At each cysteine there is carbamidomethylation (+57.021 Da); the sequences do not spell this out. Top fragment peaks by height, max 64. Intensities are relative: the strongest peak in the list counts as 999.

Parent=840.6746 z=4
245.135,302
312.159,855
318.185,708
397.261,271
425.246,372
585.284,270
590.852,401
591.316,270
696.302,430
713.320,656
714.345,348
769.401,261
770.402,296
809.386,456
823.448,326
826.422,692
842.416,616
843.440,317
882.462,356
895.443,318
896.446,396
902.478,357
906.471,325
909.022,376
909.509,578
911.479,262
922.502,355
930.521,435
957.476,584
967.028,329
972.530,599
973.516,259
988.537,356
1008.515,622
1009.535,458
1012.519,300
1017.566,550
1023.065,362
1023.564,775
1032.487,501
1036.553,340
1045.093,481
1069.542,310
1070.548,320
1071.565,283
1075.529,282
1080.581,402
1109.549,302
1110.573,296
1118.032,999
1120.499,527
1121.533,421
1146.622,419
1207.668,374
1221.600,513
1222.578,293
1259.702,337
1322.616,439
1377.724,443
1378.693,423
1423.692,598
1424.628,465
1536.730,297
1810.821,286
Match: LNQNDQLLSVPDVINCLTTTYDGLEQMHK
Estimated probability: 0.90
Molecular formula: C143H231N39O50S2; Calculated mass: 3358.6173 Da; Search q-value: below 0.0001; Protein: Utrophin (UTRN, P46939); Protein's organism: Homo sapiens; Measured neutral mass: 3358.669 Da; Order not fixed by the main ion series: L1-Q6, L7-V10, P11-I14, N15-C16, L17-T18, Y21-D22, G23-K29
Peak assignments: 1118.03 y_19^2 | 713.32 b_6 | 1008.52 b_9-H2O | 842.42 y_7 | 1120.50 y_9 | 809.39 b_7-NH3 | 1322.62 y_11 | 696.30 b_6-NH3 | 1536.73 y_13 | 1810.82 y_15

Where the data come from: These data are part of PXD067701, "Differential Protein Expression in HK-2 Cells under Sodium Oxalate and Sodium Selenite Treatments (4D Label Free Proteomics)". The sample is from Homo sapiens. Sample conditions: strain: HK-2; material: cells. Protease used: trypsin. Fragmentation: HCD; instrument: Q Exactive.